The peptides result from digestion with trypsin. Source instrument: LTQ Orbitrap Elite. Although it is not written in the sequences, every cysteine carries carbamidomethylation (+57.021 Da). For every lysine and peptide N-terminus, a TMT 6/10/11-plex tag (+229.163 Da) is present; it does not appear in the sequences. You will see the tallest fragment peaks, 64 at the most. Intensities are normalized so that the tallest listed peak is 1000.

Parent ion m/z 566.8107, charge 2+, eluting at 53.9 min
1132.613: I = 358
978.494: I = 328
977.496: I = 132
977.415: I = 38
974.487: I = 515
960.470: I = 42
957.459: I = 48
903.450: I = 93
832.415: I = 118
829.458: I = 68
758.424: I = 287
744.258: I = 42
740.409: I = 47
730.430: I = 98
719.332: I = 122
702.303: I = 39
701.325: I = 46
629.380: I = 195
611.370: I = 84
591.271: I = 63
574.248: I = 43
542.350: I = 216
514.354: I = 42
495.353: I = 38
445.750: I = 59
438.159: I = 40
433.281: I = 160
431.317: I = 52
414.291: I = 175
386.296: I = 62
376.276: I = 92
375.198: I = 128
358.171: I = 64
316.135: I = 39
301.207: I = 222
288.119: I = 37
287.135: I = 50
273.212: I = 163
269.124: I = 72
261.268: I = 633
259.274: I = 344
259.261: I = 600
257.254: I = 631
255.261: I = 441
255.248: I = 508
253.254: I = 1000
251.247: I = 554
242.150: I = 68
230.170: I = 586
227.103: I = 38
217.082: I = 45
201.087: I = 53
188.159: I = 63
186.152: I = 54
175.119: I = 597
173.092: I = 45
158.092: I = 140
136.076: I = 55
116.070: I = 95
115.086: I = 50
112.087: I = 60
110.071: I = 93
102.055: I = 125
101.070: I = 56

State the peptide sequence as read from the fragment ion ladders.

The precursor at m/z 566.8107, charge 2+, has a neutral mass of 1131.607 Da.

y series | from C-terminus | start H2O + H+ (19.018):
y1 175.119: +156.101 = R
y3 375.198: +200.079 = maybe A + E; order not shown
y5 591.271: +216.073 = maybe D + T, or E + S; order not shown
y6 719.332: +128.061 = Q
y7 832.415: +113.083 = L/I
Taking the last y ion from MH+ leaves 300.20 = A with the terminal +229.16

The b series is read from the N-terminus and starts from a proton (1.007):
b1 301.207: +300.200 = A with the terminal +229.16
b2 414.291: +113.084 = L/I
b3 542.350: +128.059 = Q
b4 629.380: +87.030 = S
b5 758.424: +129.044 = E
b6 829.458: +71.034 = A
Interval from the last b ion to the full peptide (MH+ less H2O): 285.15 = maybe E + R, or V + W; order not shown

b 829.458 plus y 175.119 differs from the neutral mass plus two protons by 129.04 = E

With a calculated mass of 1131.609 Da, ALQSEAER is the matched peptide. Note that the steps do not separate L from I.

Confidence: 99%
Explained peaks:
Imm-Q: 101.07
Imm-E: 102.06
Imm-R-NH3: 112.09
y1-NH3: 158.09
y1: 175.12
tag ion: 230.17
a1: 273.21
y2-NH3: 287.14
internal SEA: 288.12
b1: 301.21
y3-NH3: 358.17
y3: 375.20
a2: 386.30
b2: 414.29
a3: 514.35
b3: 542.35
y5-NH3: 574.25
y5: 591.27
b4-H2O: 611.37
b4: 629.38
y6-H2O: 701.33
y6-NH3: 702.30
y6: 719.33
a5: 730.43
b5-H2O: 740.41
b5: 758.42
b6: 829.46
y7: 832.42
prec: 1132.61